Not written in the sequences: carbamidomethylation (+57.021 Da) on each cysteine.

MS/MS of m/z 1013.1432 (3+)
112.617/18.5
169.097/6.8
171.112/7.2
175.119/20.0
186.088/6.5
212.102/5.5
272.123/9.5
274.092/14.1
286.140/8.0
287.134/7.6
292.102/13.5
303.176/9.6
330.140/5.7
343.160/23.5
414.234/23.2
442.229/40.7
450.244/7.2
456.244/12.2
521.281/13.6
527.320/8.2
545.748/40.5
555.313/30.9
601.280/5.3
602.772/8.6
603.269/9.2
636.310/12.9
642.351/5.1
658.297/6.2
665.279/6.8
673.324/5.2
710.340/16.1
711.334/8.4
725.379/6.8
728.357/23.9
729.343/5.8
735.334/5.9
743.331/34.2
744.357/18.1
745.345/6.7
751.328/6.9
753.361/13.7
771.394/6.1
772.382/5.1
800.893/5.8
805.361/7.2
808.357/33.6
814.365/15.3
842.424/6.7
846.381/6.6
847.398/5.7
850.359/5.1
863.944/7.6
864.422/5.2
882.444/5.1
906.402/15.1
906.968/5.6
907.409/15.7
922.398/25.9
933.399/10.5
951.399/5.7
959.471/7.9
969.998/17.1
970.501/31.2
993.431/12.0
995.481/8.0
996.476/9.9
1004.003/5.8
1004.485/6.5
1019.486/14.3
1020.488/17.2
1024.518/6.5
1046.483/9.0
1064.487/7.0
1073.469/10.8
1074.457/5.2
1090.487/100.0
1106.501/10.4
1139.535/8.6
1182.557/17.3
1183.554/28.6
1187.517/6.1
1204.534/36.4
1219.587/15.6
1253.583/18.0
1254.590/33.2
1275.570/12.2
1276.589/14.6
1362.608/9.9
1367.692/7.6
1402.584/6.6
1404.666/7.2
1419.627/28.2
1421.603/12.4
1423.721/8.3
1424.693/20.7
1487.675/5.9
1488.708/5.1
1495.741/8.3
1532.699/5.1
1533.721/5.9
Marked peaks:
- 169.097: internal-PA
- 171.112: b2
- 175.119: y1
- 186.088: internal-GQ
- 212.102: internal-NP
- 272.123: internal-DGV
- 286.140: b3
- 287.134: internal-GQT
- 303.176: y2
- 330.140: internal-GSAN
- 343.160: b4
- 414.234: a5
- 442.229: b5
- 450.244: y3
- 521.281: y4
- 527.320: a6
- 545.748: y10(2+)
- 555.313: b6
- 602.772: y11(2+)
- 603.269: y11(2+) M+1
- 636.310: y5
- 642.351: b7
- 725.379: b8-H2O
- 751.328: y6
- 808.357: y7
- 922.398: y8
- 959.471: b10
- 993.431: y9
- 1073.469: y10-NH3
- 1090.487: y10
- 1106.501: b11
- 1187.517: y11-NH3
- 1204.534: y11
- 1219.587: b12
- 1275.570: y12
- 1362.608: y13
- 1402.584: y14-NH3
- 1404.666: b14
- 1419.627: y14
- 1532.699: y15
Best match: VADGVISTSEM[Oxidation]IGQTLGSANPANGDDAFQR (confident)
Elemental formula: C125H201N37O49S
Monoisotopic mass: 3036.4095 Da
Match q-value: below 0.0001
Observed mass: 3036.408 Da
Likely also present: VDLSDAGLAYLTAEEEEAK (2+), giving b6 601.280, y7 805.361, b9 842.424, y8 906.402, y9 1019.486, y10 1182.557, y11 1253.583

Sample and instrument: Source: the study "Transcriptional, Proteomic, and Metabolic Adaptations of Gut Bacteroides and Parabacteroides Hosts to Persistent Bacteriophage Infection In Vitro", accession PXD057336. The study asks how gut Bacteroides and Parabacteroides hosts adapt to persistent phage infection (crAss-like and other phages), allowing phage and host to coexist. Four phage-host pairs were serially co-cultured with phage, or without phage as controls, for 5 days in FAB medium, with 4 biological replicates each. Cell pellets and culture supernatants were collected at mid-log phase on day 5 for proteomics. Protein digestion was performed with trypsin. Run on Orbitrap Exploris 480, fragmented with HCD.